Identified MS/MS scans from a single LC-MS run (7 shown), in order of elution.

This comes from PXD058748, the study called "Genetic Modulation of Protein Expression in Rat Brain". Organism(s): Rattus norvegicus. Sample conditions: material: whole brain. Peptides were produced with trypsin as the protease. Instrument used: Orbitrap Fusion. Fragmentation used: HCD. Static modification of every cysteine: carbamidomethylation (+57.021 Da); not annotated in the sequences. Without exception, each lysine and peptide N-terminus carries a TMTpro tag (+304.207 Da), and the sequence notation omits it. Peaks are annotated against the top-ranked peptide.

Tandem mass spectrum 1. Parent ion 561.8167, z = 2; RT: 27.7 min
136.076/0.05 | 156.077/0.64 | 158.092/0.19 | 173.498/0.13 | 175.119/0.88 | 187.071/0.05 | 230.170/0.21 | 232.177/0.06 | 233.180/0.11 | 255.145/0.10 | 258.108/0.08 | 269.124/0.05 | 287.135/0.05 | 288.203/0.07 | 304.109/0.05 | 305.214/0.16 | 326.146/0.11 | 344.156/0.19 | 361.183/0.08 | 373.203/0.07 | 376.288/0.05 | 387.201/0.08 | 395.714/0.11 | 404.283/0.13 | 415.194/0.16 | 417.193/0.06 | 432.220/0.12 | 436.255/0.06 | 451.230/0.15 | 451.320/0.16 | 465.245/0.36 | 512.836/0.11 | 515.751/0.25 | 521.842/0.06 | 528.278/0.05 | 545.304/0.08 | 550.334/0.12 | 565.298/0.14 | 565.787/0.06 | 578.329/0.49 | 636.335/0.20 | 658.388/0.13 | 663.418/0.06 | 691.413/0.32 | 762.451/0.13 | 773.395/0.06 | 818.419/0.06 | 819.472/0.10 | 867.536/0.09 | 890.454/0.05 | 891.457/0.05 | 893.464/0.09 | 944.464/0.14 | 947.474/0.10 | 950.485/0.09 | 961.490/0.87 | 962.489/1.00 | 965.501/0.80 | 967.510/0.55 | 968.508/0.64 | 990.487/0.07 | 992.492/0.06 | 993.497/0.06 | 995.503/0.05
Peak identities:
* 175.119 = y1
* 578.329 = b2
* 465.245 = b1
* 691.413 = b3
* 158.092 = y1-NH3
* 344.156 = y3-NH3
* 305.214 = tag ion
* 415.194 = y4-NH3
* 658.388 = y6
* 762.451 = b4
* 432.220 = y4
* 550.334 = a2
* 819.472 = b5
* 361.183 = y3
* 545.304 = y5
* 258.108 = int. AGE
* 663.418 = a3
* 528.278 = y5-NH3
* 287.135 = y2-NH3
Best match: CLIAGER 0.99
Protein's organism: Rattus norvegicus
Observed mass: 1121.619 Da
Order taken from the database: none

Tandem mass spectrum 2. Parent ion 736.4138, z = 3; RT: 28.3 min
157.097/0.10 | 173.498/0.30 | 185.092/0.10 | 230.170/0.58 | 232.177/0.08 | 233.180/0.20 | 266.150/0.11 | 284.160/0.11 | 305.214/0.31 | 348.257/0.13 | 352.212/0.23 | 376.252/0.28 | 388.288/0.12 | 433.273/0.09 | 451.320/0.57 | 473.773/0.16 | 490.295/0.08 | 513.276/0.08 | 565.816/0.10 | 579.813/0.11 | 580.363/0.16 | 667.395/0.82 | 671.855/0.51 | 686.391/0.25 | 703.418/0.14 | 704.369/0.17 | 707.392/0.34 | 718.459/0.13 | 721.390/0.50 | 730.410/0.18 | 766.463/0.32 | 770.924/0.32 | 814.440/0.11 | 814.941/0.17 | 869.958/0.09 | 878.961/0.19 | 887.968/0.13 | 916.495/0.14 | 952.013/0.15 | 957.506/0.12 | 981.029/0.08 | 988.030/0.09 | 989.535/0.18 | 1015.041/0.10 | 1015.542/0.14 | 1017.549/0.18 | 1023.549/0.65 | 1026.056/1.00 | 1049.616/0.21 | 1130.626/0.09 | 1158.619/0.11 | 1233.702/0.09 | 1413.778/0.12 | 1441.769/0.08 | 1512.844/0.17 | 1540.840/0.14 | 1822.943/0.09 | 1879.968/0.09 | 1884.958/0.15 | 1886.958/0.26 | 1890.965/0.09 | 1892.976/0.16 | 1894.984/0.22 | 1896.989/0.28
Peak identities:
* 667.395 = y3
* 451.320 = y1
* 671.855 = b12++
* 721.390 = b13++
* 766.463 = y4
* 770.924 = b14++
* 305.214 = tag ion
* 376.252 = b1
* 686.391 = b5-NH3
* 352.212 = b5++
* 1049.616 = y7
* 878.961 = b16++
* 730.410 = precursor-H2O+++
* 814.941 = b15++ iso1
* 1512.844 = a14
* 580.363 = y2
* 916.495 = y16++
* 703.418 = b5
* 1540.840 = b14
* 348.257 = a1
* 1413.778 = a13
* 957.506 = b8-NH3
* 814.440 = b15++
* 579.813 = b10++
* 284.160 = int. PSV
* 1158.619 = b10
* 266.150 = int. PSV-H2O
* 185.092 = int. PS
* 157.097 = int. PS-CO
* 869.958 = b16-H2O++
* 1233.702 = y9
* 1130.626 = a10
* 433.273 = b2
* 490.295 = b3
* 1441.769 = b13
Best match: AGGGRPSSPSPSVVSEK 0.99
Protein's organism: Rattus norvegicus
Observed mass: 2206.220 Da
Order taken from the database: G4-R5, P6-S8, P9-S10, P11-S12

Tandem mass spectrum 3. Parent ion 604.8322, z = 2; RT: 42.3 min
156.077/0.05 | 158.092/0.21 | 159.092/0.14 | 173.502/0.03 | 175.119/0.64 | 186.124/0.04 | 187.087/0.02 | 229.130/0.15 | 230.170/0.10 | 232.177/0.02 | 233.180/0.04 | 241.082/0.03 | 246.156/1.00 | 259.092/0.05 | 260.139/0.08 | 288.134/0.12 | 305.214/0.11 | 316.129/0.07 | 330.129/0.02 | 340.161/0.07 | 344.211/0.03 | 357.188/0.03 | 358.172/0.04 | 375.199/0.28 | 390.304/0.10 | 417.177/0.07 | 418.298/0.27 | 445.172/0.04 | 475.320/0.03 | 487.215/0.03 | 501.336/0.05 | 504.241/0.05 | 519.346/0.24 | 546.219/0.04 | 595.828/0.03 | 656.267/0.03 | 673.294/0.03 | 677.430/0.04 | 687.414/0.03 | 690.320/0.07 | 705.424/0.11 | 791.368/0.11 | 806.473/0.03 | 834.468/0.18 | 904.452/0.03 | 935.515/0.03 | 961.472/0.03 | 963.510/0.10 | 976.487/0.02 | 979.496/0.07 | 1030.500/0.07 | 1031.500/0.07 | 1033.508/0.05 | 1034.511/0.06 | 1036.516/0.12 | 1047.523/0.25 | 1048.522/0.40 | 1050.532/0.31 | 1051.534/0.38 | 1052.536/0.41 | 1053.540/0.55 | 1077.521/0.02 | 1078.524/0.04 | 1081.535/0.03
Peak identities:
* 246.156 = y2
* 175.119 = y1
* 375.199 = y3
* 418.298 = b1
* 519.346 = b2
* 158.092 = y1-NH3
* 834.468 = b4
* 229.130 = y2-NH3
* 159.092 = imm(W)
* 288.134 = int. TW
* 791.368 = y6
* 305.214 = tag ion
* 705.424 = b3
* 963.510 = b5
* 390.304 = a1
* 260.139 = int. TW-CO
* 690.320 = y5
* 417.177 = int. TWE
* 316.129 = int. WE
* 259.092 = int. EE
* 504.241 = y4
* 501.336 = b2-H2O
* 445.172 = int. WEE
* 358.172 = y3-NH3
* 677.430 = a3
* 546.219 = int. TWEE
* 673.294 = y5-NH3
* 806.473 = a4
* 935.515 = a5
* 241.082 = int. EE-H2O
* 487.215 = y4-NH3
* 595.828 = precursor-H2O++
* 357.188 = y3-H2O
* 687.414 = b3-H2O
* 330.129 = int. EEA
Best match: LTWEEAR 0.99
Protein's organism: Rattus norvegicus
Observed mass: 1207.650 Da
Order taken from the database: none

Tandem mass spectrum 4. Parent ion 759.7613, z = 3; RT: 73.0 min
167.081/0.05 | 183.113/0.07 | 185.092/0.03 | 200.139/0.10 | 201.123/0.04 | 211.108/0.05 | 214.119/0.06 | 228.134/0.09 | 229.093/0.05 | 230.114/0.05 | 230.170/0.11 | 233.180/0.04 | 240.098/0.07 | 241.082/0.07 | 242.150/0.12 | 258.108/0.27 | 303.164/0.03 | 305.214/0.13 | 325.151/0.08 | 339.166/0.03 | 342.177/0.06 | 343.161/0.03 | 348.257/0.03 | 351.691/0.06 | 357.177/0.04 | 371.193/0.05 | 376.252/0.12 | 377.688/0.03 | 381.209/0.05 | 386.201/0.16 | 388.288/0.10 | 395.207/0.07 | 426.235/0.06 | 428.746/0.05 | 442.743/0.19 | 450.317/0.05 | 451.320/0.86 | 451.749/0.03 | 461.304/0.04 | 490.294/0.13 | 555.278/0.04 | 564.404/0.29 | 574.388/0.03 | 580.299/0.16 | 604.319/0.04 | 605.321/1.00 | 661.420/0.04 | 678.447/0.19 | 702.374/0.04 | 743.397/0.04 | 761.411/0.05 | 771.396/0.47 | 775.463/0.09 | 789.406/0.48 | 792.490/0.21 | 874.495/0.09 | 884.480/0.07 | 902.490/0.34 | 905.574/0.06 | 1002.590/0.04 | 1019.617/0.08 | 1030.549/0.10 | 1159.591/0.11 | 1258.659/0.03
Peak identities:
* 605.321 = b3
* 451.320 = y1
* 789.406 = b5
* 771.396 = b5-H2O
* 902.490 = b6
* 564.404 = y2
* 258.108 = int. QE
* 792.490 = y4
* 678.447 = y3
* 490.294 = b2
* 305.214 = tag ion
* 376.252 = b1
* 242.150 = int. LQ
* 1159.591 = b8
* 200.139 = int. NL-CO
* 1030.549 = b7
* 228.134 = int. NL
* 775.463 = y4-NH3
* 874.495 = a6
* 1019.617 = y6
* 325.151 = int. EVN-H2O
* 884.480 = b6-H2O
* 240.098 = int. QE-H2O
* 183.113 = int. SL-H2O
* 342.177 = int. NLN
* 905.574 = y5
* 214.119 = int. VN
* 426.235 = int. PSLQ
* 761.411 = a5
* 371.193 = int. LQE
* 230.114 = int. QE-CO
* 167.081 = int. PS-H2O
* 229.093 = int. NN
* 1002.590 = y6-NH3
* 555.278 = int. PSLQE
* 357.177 = int. QEV
* 201.123 = int. SL
* 702.374 = b4
* 661.420 = y3-NH3
* 185.092 = int. PS
* 1258.659 = b9
* 348.257 = a1
* 343.161 = int. EVN
* 339.166 = int. QEV-H2O
Best match: ANDPSLQEVNLNNIK 0.99
Protein's organism: Rattus norvegicus
Observed mass: 2276.262 Da
Order taken from the database: none

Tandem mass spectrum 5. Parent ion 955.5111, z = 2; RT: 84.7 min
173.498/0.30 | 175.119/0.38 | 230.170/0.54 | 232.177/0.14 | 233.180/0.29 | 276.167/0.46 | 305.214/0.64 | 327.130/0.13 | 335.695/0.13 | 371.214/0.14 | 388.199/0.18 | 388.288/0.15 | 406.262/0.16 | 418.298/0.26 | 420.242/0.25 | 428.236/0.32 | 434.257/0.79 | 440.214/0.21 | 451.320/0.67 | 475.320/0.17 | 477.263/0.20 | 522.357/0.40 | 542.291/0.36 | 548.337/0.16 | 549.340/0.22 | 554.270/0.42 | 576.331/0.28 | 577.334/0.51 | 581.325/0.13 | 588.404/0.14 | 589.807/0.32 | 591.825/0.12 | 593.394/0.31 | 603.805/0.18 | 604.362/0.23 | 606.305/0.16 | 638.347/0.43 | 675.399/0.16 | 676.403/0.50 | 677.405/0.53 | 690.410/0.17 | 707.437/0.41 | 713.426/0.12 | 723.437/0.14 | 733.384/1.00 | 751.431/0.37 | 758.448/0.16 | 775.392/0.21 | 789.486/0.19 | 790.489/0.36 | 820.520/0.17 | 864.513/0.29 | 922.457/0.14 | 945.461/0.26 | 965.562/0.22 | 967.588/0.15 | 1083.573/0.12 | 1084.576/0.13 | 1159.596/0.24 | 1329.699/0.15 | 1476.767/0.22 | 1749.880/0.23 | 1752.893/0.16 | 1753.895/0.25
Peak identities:
* 733.384 = y6
* 434.257 = b1
* 305.214 = tag ion
* 276.167 = y2
* 638.347 = b3
* 175.119 = y1
* 751.431 = b4
* 864.513 = b5
* 945.461 = y8
* 1159.596 = y10
* 965.562 = b6
* 1476.767 = y13
* 440.214 = int. PDNL
* 406.262 = a1
* 1329.699 = y12
* 723.437 = a4
* 327.130 = int. PDN
* 581.325 = b2
Best match: EFGILTPDNLTETR 0.99
Observed mass: 1909.008 Da
Order taken from the database: P7-D8, N9-E12

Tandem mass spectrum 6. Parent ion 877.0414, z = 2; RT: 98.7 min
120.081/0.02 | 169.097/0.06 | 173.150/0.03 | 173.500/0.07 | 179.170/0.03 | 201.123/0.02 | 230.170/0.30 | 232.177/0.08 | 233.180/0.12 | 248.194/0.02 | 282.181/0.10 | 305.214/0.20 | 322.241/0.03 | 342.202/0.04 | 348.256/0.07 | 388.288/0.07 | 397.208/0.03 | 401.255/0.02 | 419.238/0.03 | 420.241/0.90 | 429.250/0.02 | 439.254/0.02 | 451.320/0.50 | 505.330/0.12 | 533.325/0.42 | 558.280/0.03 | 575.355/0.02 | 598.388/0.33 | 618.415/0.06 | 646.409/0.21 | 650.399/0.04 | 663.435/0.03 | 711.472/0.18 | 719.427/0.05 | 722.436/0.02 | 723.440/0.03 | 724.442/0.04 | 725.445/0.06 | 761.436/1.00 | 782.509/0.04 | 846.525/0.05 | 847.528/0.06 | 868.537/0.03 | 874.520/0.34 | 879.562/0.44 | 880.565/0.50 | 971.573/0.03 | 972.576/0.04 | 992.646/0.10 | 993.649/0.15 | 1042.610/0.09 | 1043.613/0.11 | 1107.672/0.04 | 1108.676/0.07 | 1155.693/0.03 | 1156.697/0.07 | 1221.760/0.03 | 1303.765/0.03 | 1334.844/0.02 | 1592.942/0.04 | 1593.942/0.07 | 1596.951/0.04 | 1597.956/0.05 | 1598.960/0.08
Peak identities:
* 761.436 = b4
* 420.241 = b1
* 451.320 = y1
* 879.562 = y5
* 533.325 = b2
* 874.520 = b5
* 598.388 = y2
* 646.409 = b3
* 305.214 = tag ion
* 711.472 = y3
* 505.330 = a2
* 1043.613 = b7 iso1
* 992.646 = y6
* 282.181 = int. LPA
* 1042.610 = b7
* 169.097 = int. PA
* 618.415 = a3
* 846.525 = a5
* 782.509 = y4
* 342.202 = int. IID
* 1107.672 = y7
* 972.576 = b6 iso1
* 971.573 = b6
* 1155.693 = b8
* 397.208 = int. DLPA
* 120.081 = imm(F)
* 429.250 = int. PALF
* 439.254 = int. IDLP
Best match: DIIDLPALFK 0.99
Protein's organism: Rattus norvegicus
Observed mass: 1752.068 Da
Order taken from the database: none

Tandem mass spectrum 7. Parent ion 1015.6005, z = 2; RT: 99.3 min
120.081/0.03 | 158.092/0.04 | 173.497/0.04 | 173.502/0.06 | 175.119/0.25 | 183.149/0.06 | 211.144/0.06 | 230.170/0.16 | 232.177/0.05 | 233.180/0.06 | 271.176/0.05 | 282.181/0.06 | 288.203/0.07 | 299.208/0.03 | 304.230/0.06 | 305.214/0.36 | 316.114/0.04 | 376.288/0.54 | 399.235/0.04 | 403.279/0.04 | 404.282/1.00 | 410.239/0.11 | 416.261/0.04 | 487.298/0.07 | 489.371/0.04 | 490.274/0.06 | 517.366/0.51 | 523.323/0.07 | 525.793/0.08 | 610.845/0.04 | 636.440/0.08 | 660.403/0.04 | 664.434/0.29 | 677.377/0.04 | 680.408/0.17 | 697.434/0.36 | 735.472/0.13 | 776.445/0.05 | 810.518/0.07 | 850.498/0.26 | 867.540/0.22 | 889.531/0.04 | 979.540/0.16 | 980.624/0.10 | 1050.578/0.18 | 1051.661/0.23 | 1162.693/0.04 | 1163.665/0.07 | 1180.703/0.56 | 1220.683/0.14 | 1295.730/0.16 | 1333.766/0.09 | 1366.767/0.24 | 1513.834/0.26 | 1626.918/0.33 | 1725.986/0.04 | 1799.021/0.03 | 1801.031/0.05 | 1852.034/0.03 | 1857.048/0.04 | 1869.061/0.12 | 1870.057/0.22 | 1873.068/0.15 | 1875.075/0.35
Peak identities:
* 404.282 = b1
* 1180.703 = y11
* 376.288 = a1
* 517.366 = b2
* 697.434 = y6
* 305.214 = tag ion
* 1626.918 = y15
* 664.434 = b3
* 850.498 = b5
* 1513.834 = y14
* 175.119 = y1
* 1366.767 = y13
* 1051.661 = y10
* 867.540 = y8
* 1050.578 = b7
* 680.408 = y6-NH3
* 1295.730 = y12
* 979.540 = b6
* 1220.683 = b9
* 735.472 = b4
* 410.239 = int. PLAQ
* 980.624 = y9
* 1333.766 = b10
* 636.440 = a3
* 1163.665 = b8
* 523.323 = int. PLAQL
* 487.298 = y4
* 810.518 = y7
* 288.203 = y2
* 282.181 = int. PLA
* 211.144 = int. LP
* 183.149 = int. LP-CO
* 271.176 = y2-NH3
* 489.371 = a2
* 158.092 = y1-NH3
* 316.114 = int. ADE
* 1725.986 = b14-NH3
* 416.261 = y3
* 1162.693 = y11-H2O
* 399.235 = y3-NH3
* 120.081 = imm(F)
Best match: VLFADEALGLPLAQLR 0.99
Protein's organism: Rattus norvegicus
Observed mass: 2029.186 Da
Order taken from the database: P11-L12